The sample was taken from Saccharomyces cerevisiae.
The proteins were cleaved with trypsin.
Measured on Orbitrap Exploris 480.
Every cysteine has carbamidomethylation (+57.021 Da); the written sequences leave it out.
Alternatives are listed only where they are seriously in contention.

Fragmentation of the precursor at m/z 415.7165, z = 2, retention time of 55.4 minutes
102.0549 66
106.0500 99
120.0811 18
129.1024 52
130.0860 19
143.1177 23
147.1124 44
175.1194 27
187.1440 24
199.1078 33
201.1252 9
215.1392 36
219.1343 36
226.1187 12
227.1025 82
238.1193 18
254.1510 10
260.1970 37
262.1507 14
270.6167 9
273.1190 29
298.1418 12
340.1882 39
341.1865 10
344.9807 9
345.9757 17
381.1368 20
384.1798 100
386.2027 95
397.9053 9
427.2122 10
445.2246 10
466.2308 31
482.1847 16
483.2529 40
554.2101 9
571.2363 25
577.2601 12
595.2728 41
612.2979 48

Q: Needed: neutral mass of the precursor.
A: Evaluating 2 × (m/z − 1.00728) gives 829.418 Da.

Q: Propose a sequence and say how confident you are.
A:
* LTGNPELS | 98%

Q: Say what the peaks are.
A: 102.0549 (immonium E) | 106.0500 (y1+) | 187.1440 (a2+) | 201.1252 (y2-H2O+) | 215.1392 (b2+) | 219.1343 (y2+) | 254.1510 (b3-H2O+) | 273.1190 (TGN internal) | 340.1882 (PEL internal) | 386.2027 (b4+) | 427.2122 (y4-H2O+) | 445.2246 (y4+) | 466.2308 (b5-NH3+) | 483.2529 (b5+) | 595.2728 (b6-NH3+) | 612.2979 (b6+)

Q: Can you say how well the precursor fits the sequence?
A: The calculated m/z is 415.7164, so the error is +0.4 ppm.

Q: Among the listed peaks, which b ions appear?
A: b2, b4, b5 and b6.

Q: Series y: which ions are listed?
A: y1, y2 and y4.

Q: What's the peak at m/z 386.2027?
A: What appears at m/z 386.2027 is b4+, namely the first 4 residues (LTGN), charge 1+.